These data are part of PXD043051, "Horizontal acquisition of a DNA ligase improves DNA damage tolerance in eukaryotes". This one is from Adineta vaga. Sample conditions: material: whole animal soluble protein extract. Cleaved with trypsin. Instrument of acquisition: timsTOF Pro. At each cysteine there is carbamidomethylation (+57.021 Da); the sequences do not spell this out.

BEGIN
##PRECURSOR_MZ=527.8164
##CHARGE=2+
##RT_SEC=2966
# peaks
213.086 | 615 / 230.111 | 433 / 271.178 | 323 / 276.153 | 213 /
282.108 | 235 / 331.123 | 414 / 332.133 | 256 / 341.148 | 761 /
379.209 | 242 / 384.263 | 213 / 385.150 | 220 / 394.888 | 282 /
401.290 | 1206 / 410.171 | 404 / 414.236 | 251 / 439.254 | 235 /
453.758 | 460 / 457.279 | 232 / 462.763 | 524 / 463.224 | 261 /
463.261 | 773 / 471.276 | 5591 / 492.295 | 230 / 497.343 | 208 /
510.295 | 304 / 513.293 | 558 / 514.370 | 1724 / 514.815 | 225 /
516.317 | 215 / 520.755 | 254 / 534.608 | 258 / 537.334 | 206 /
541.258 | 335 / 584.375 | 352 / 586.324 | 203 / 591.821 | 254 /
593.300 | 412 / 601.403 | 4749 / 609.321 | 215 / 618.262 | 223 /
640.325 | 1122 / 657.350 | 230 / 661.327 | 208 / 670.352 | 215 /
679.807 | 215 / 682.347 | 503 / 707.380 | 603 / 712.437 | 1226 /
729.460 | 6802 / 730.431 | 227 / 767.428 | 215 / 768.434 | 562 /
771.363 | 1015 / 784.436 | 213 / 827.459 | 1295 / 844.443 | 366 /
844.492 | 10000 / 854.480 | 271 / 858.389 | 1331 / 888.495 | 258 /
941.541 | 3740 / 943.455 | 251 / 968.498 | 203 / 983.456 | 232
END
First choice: LPDQSLLIR
How sure: 0.99
Alternatives: none in contention
Modified residues: none; Formula: C47H83N13O14; Theoretical neutral mass: 1053.6182 Da; Precursor mass error: +0.0 ppm; Explained intensity: 72%; Cleavages seen: 7 of 8; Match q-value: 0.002; Precursor neutral mass: 1053.618 Da; Stretches of unproven order: I8-R9
Annotated peaks: y3 = 401.290; y4 = 514.370; y5 = 601.403; y6 = 729.460; y7 = 844.492; y8 = 941.541; y8^2 = 471.276; b5 = 541.258; b7 = 767.428; y2-NH3 = 271.178; y3-NH3 = 384.263; y4-NH3 = 497.343; y5-NH3 = 584.375; y6-NH3 = 712.437; y7-NH3 = 827.459; y7-NH3^2 = 414.236; y8-NH3^2 = 462.763; PD internal = 213.086; DQS internal = 331.123; PDQ internal = 341.148